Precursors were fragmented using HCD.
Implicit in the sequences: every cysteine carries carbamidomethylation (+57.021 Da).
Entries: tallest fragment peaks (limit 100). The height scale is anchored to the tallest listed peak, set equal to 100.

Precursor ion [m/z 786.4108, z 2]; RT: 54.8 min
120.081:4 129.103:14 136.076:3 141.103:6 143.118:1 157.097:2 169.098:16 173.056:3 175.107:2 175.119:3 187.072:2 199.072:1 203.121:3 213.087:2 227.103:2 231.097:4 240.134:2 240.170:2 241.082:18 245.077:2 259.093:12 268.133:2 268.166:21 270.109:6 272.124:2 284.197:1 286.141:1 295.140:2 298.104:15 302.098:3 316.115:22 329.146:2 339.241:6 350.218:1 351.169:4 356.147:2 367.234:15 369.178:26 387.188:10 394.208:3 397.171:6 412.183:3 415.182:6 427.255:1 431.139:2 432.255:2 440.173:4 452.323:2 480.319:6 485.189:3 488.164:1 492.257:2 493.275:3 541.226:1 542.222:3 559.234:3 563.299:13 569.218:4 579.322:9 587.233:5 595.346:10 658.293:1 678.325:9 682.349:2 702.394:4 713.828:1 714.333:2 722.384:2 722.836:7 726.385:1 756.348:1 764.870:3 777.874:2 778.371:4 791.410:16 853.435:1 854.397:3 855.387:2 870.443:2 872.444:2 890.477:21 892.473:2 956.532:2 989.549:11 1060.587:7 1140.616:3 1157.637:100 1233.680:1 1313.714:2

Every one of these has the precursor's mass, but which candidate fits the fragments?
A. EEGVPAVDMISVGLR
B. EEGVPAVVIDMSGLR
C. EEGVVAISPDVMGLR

Which one? B, EEGVPAVVIDMSGLR.

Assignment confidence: almost certain
Peak labels: y1 = 175.119 | y4 = 432.255 | y5 = 563.299 | y6 = 678.325 | y7 = 791.410 | y8 = 890.477 | y9 = 989.549 | y10 = 1060.587 | y11 = 1157.637 | y11^2 = 579.322 | b2 = 259.093 | b3 = 316.115 | b4 = 415.182 | y11-NH3 = 1140.616 | b2-H2O = 241.082 | b3-H2O = 298.104 | b4-H2O = 397.171 | a2 = 231.097 | a4 = 387.188 | internal-GV-CO = 129.103 | internal-PA-CO = 141.103 | internal-GV = 157.097 | internal-PA = 169.098 | internal-EG = 187.072 | internal-VPA = 268.166 | internal-EGV = 286.141 | internal-VPAV = 367.234 | internal-VVID = 427.255 | internal-PAVVI = 480.319 | internal-PAVVID = 595.346